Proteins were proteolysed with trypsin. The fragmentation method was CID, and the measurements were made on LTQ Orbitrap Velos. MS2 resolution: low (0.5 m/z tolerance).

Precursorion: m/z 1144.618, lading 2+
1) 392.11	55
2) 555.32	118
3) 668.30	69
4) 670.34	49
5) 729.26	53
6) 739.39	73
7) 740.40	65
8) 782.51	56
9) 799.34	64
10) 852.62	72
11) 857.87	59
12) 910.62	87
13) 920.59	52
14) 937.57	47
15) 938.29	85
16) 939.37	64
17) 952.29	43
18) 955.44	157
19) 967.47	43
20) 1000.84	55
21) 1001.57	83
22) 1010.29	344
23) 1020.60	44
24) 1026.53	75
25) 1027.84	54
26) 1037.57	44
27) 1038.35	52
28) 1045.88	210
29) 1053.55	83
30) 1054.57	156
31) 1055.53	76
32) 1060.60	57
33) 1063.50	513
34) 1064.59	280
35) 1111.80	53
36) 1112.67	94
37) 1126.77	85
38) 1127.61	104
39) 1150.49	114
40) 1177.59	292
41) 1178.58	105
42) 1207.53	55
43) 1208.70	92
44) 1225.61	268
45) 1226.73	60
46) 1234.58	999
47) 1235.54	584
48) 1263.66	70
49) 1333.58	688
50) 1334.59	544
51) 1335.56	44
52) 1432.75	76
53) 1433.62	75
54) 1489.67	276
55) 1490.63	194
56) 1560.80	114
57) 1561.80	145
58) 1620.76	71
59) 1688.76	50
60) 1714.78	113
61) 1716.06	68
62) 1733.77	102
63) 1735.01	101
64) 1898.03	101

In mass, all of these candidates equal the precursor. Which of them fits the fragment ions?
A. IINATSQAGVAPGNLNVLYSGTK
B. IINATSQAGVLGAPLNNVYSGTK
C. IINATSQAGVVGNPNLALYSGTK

Pick C, IINATSQAGVVGNPNLALYSGTK. Ion types: b and y; matched: 14 for A, 11 for B and 21 for C.

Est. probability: 0.99
Interpreted peaks:
1234.58 y12
1333.58 y13
1235.54 y12 M+1
1334.59 y13 M+1
1063.50 y10
1177.59 y11
1064.59 y10 M+1
1489.67 y15
1225.61 b13
1490.63 y15 M+1
955.44 b10
1054.57 b11
555.32 y5
1560.80 y16
1178.58 y11 M+1
1733.77 b18
1208.70 b13-NH3
938.29 b10-NH3
1055.53 b11 M+1
1432.75 y14
1026.53 a11
1433.62 y14 M+1
739.39 y7
852.62 y8
1620.76 b17
668.30 y6
799.34 b8
939.37 b10-NH3 M+1
1226.73 b13 M+1
1207.53 b13-H2O
392.11 y4
1688.76 y17
937.57 b10-H2O
1037.57 b11-NH3